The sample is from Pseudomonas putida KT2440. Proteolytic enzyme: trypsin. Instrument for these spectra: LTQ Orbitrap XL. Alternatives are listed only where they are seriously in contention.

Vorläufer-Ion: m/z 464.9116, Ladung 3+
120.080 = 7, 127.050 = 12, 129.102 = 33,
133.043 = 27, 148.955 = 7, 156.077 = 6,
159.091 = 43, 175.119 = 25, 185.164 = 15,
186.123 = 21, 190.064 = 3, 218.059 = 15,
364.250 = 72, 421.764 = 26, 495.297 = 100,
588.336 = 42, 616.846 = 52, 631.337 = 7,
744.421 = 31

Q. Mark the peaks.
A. 495.297 is y8^2+, 364.250 is y6^2+, 616.846 is y10^2+, 159.091 is imm(W), 588.336 is y9^2+, 133.043 is a1, 421.764 is y7^2+, 175.119 is y1, 218.059 is b2, 120.080 is imm(F), 190.064 is a2

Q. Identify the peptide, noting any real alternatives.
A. C[+57.0215]GWFDAVILRR
Confidence in the match: secure

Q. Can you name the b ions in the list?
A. b2.

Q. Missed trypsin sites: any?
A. Uncut after R10; total 1.